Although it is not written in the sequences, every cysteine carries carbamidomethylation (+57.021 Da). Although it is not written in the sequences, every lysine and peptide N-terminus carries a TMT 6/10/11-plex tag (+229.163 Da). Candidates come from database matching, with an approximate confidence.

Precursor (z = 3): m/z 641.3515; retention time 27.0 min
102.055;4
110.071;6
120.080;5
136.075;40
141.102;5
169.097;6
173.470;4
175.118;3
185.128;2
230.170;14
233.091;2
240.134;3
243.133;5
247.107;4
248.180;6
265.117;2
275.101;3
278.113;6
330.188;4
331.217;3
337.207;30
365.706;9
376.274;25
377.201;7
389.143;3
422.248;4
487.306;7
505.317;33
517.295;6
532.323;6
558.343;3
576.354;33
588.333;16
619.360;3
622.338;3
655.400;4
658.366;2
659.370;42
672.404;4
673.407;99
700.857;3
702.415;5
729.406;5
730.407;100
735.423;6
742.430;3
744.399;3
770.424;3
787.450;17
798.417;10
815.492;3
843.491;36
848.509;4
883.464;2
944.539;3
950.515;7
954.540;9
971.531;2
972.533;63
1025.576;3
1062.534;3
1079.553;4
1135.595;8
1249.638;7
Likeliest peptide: TWAAAIEYNPAEK
Certainty: confident
Molecular formula: C83[13C]8H138N18[15N]2O25
Calculated monoisotopic mass: 1921.0351 Da
Explained intensity: 83%
Backbone bonds with an ion: 12 of 12
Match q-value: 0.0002
Protein: alpha-glucosidase (CTHT_0064960, G0SG42)
Residues: 941-953
Observed mass: 1921.033 Da
Order not fixed by the main ion series: none
Fragment ions:
102.055;4 = immonium E
110.071;6 = n/a
120.080;5 = n/a
136.075;40 = immonium Y
141.102;5 = int. PA-CO
169.097;6 = int. PA
173.470;4 = n/a
175.118;3 = n/a
185.128;2 = int. AI
230.170;14 = intact tag
233.091;2 = n/a
240.134;3 = n/a
243.133;5 = int. IE
247.107;4 = n/a
248.180;6 = n/a
265.117;2 = n/a
275.101;3 = n/a
278.113;6 = int. YN
330.188;4 = n/a
331.217;3 = b1
337.207;30 = y4++
365.706;9 = n/a
376.274;25 = y1
377.201;7 = n/a
389.143;3 = n/a
422.248;4 = n/a
487.306;7 = y2-H2O
505.317;33 = y2
517.295;6 = b2
532.323;6 = n/a
558.343;3 = y3-H2O
576.354;33 = y3
588.333;16 = b3
619.360;3 = n/a
622.338;3 = n/a
655.400;4 = y4-H2O
658.366;2 = n/a
659.370;42 = b4
672.404;4 = n/a
673.407;99 = y4
700.857;3 = n/a
702.415;5 = a5
729.406;5 = n/a
730.407;100 = b5
735.423;6 = n/a
742.430;3 = n/a
744.399;3 = n/a
770.424;3 = y5-NH3
787.450;17 = y5
798.417;10 = n/a
815.492;3 = a6
843.491;36 = b6
848.509;4 = n/a
883.464;2 = n/a
944.539;3 = a7
950.515;7 = y6
954.540;9 = n/a
971.531;2 = n/a
972.533;63 = b7
1025.576;3 = n/a
1062.534;3 = y7-NH3
1079.553;4 = y7
1135.595;8 = b8
1249.638;7 = b9

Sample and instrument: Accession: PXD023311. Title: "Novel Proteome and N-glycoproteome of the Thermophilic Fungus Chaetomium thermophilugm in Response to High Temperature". Sample from Thermochaetoides thermophila. The sample: strain: CGMCC 3.17990; material: mycelium; medium: CCM medium; time: 3 days growth; temperature: 30, 50 and 55 °C mixed in one TMT set; fraction: 3. Proteins were cut into peptides with trypsin. For these measurements the instrument was Q Exactive Plus and fragmentation was done by HCD.